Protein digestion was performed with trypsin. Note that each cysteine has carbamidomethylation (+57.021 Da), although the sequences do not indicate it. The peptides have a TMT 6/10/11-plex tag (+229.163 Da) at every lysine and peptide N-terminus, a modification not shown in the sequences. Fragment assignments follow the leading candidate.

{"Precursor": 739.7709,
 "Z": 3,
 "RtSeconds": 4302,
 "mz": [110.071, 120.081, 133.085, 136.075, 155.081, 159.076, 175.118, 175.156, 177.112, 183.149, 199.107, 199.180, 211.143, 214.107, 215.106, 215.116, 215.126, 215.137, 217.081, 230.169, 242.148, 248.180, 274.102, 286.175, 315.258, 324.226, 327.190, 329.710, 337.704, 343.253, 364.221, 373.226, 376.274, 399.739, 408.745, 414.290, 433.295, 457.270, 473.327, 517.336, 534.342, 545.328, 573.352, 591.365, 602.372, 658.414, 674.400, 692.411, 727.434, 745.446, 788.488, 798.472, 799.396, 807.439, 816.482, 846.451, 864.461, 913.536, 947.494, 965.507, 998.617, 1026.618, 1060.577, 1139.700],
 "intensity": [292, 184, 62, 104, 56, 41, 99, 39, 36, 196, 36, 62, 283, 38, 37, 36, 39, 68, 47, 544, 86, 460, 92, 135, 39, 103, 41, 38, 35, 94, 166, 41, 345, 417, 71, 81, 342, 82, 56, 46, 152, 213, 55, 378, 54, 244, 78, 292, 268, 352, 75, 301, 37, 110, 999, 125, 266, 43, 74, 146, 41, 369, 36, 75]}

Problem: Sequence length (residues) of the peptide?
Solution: Length: 18 residues.

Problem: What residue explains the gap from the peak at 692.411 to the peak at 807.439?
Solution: Here the gap is 115.028, a match for aspartate (D) with its residue mass of 115.027.

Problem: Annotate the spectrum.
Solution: 159.076 internal SA, 183.149 internal PL-CO, 211.143 internal PL, 215.137 internal IT, 217.081 internal DT, 230.169 intact tag, 274.102 internal TGD, 315.258 a1, 324.226 internal PLL, 337.704 y5-H2O++, 343.253 b1, 376.274 y1, 414.290 b2, 433.295 y2, 517.336 a3, 534.342 y3, 545.328 b3, 573.352 y4-H2O, 591.365 y4, 658.414 b4, 674.400 y5-H2O, 692.411 y5, 727.434 b5-H2O, 745.446 b5, 788.488 a6, 798.472 b6-H2O, 807.439 y6, 816.482 b6, 846.451 y7-H2O, 864.461 y7, 913.536 b7, 947.494 y8-H2O, 965.507 y8, 998.617 a8, 1026.618 b8, 1060.577 y9-H2O, 1139.700 b9

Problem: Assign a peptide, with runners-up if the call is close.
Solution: LAMLSAPLLITGDTGTGK
How sure: 99%
Alternatives: none in contention

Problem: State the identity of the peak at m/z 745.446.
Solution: Identity of m/z 745.446: b5 - the first 5 residues (LAMLS), charge 1+.